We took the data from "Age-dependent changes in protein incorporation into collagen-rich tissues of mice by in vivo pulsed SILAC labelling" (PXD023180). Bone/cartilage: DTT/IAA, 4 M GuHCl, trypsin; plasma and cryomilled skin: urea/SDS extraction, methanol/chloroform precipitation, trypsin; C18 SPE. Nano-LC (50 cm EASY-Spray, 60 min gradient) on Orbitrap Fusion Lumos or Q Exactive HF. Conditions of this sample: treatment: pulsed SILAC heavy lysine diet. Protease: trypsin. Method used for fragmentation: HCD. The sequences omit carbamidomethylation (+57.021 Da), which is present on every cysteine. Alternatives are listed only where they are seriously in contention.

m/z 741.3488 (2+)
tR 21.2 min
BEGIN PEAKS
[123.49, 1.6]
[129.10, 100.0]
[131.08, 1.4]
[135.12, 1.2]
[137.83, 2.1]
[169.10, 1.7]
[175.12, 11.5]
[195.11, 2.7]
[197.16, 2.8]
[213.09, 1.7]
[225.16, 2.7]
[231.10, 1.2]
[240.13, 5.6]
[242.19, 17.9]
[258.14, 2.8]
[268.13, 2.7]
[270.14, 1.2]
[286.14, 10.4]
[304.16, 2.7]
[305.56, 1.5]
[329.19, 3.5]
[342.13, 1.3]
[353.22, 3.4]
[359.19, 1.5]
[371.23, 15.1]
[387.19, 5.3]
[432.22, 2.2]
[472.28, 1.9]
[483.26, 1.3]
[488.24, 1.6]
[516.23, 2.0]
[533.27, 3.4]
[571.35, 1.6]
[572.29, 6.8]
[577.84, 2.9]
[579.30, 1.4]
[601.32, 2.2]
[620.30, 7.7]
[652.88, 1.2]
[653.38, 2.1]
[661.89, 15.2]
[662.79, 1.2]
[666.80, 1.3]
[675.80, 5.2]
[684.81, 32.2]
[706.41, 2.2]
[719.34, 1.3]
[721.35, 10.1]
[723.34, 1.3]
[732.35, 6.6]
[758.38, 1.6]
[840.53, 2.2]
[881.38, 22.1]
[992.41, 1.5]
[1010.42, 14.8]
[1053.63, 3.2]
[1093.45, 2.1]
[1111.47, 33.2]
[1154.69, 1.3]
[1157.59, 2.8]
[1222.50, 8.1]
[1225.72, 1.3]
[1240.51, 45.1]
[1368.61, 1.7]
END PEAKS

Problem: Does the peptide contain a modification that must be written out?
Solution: Negative.

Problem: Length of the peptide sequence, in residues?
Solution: Length: 12 residues.

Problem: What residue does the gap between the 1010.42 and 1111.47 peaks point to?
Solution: That is a gap of 101.05, so it matches threonine (T) (residue mass 101.05).

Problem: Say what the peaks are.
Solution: 175.12 is y1, 304.16 is y2, 432.22 is y3, 533.27 is y4, 620.30 is y5, 721.35 is y6, 881.38 is y7, 1010.42 is y8, 1111.47 is y9, 1240.51 is y10, 1368.61 is y11, 684.81 is y11(2+), 242.19 is b2, 371.23 is b3, 472.28 is b4, 601.32 is b5, 992.41 is y8-H2O, 1093.45 is y9-H2O, 1222.50 is y10-H2O, 675.80 is y11-H2O(2+), 225.16 is b2-NH3, 353.22 is b3-H2O, 732.35 is prec-H2O(2+), 213.09 is internal ET-H2O, 231.10 is internal ET, 240.13 is internal KE-H2O, 258.14 is internal KE, 359.19 is internal KET, 488.24 is internal KETE

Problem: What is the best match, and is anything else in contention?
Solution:
1. IKETECTSTQER (0.99)

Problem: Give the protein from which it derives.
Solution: Neutrophilic granule protein (Ngp, O08692), residues 71 to 82.

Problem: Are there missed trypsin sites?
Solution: After K2; 1 in total.